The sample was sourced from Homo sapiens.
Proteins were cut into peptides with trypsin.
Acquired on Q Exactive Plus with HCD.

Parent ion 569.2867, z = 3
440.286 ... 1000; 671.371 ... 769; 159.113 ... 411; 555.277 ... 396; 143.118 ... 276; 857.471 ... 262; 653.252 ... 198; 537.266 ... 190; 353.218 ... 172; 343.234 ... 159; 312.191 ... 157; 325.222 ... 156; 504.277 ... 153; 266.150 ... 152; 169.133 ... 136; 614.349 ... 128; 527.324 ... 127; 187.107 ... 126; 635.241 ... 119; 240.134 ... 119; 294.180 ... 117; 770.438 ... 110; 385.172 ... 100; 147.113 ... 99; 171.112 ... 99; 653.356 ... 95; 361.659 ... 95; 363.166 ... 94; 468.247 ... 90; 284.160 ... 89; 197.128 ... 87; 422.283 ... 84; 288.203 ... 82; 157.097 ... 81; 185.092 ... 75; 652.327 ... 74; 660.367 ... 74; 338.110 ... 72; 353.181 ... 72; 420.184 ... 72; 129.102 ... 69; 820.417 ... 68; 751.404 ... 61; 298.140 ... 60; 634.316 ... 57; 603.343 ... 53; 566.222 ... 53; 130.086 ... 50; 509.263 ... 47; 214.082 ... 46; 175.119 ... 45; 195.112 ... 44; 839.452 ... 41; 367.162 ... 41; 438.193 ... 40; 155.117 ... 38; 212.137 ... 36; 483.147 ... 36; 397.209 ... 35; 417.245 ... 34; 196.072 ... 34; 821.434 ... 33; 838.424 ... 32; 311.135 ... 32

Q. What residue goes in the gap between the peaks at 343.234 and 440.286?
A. Gap of 97.052 observed, consistent with residue mass 97.053 for proline (P).

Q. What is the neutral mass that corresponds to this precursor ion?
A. 1704.838 Da. Working: subtract the proton mass 1.00728 from the m/z, then multiply by 3.

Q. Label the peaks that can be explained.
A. y1-H2O at 129.10 | y1-NH3 at 130.09 | a2 at 143.12 | y1 at 147.11 | internal VG at 157.10 | internal VS-CO at 159.11 | internal PV-CO at 169.13 | b2 at 171.11 | internal SP at 185.09 | internal VS at 187.11 | internal PP at 195.11 | internal PV at 197.13 | b3-H3PO4 at 240.13 | internal SPV-H2O at 266.15 | internal SPV at 284.16 | internal PPV at 294.18 | y3-H2O at 325.22 | b3 at 338.11 | y3 at 343.23 | b4-H3PO4 at 353.22 | y4 at 440.29 | b5-H3PO4 at 468.25 | internal S[+79.9663]LDS at 483.15 | b6-H3PO4 at 555.28 | b5 at 566.22 | y6 at 614.35 | b6-H2O at 635.24 | b7-H3PO4 at 652.33 | b6 at 653.25 | y7-H2O at 653.36 | y7 at 671.37 | b8-H3PO4 at 751.40 | y8 at 770.44 | b9-H3PO4 at 838.42 | y9 at 857.47

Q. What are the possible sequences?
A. AVS[+79.9663]LDSPVSVGSSPPVK
ID confidence: almost certain

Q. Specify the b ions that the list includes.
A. b2, b3, b5 and b6.

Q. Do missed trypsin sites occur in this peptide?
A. Count: 0.

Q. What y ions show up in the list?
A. y1, y3, y4, y6, y7, y8 and y9.

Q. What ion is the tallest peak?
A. That's y4 at m/z 440.286, in other words the last 4 residues (PPVK), charge 1+.